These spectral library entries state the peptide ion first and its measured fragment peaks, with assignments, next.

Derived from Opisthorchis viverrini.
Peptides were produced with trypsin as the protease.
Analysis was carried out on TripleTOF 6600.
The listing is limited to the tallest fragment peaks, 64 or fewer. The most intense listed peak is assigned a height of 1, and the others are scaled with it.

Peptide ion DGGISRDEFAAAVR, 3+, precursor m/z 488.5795
120.081(0.26) imm F,127.052(0.06),143.080(0.07) AA internal,143.125(0.04),145.061(0.06) a2,173.053(0.28) b2,175.116(0.05) y1,230.079(0.42) b3,244.153(0.11) y5++,257.164(0.04) y2-NH3,
274.191(0.13) y2,276.142(0.06),297.151(0.07),315.159(0.09),315.168(0.04) a4,315.193(0.04),343.160(0.16) b4,345.220(0.10) y3,345.232(0.28),345.246(0.05),
415.688(0.08) b8++,416.262(0.69) y4,466.215(0.09),482.918(0.05),515.740(0.04) b10-H2O++,517.771(0.08) y9++,561.341(0.04),561.776(0.06),566.299(0.04),586.300(0.05) b6,
626.320(0.08),634.344(0.06),634.373(0.21) y6,635.282(0.09),646.359(0.24),679.838(0.09),680.355(0.05),701.370(0.07),701.398(0.10),717.293(0.05),
777.404(0.05),791.464(0.06),812.351(0.10) b8-H2O,813.374(0.05),830.342(0.23),830.376(0.27) b8,830.397(0.08),856.385(0.04),949.426(0.17),959.416(0.11),
959.420(0.09) b9-H2O,977.393(0.10),977.437(0.11) b9,977.444(0.27),1048.470(0.17) b10,1048.488(0.08),1121.562(1.00) y10,1121.614(0.22),1234.651(0.31) y11,1291.665(0.50) y12,
1292.691(0.08),1292.713(0.07),1348.685(0.11) y13,1436.799(0.04)
Confidence in the match: 0.99

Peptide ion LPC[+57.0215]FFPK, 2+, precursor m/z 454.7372
115.092(0.01),120.080(0.03) imm F,129.102(0.05) y1-H2O,130.086(0.03) y1-NH3,133.041(0.03),147.114(0.04) y1,183.134(0.01),183.151(0.08) a2,211.144(0.10) b2,226.155(0.03) y2-H2O,
227.148(0.02),230.095(0.03) PC[+57.0215]-CO internal,244.168(0.13) y2,258.089(0.05) PC[+57.0215] internal,280.111(0.02),308.103(0.02),314.157(0.02),371.172(0.02) b3,391.235(0.05) y3,398.197(1.00) y6++,
398.279(0.02),398.694(0.15),398.713(0.04),405.157(0.04) PC[+57.0215]F internal,405.198(0.01),433.205(0.03),524.223(0.04),538.281(0.04),538.311(0.06) y4,552.215(0.04),
552.235(0.05),649.281(0.02) PC[+57.0215]FFP internal,665.293(0.05),665.323(0.04) b5,665.352(0.01),686.358(0.01),698.308(0.09),698.332(0.41) y5,698.339(0.05),698.372(0.07),
762.357(0.02) b6,777.341(0.01),780.384(0.03),792.938(0.01),795.315(0.03),795.381(0.51) y6,795.421(0.10),795.456(0.02),796.339(0.01),796.373(0.04),
796.395(0.05),823.374(0.01),890.448(0.02)
Confidence in the match: 0.99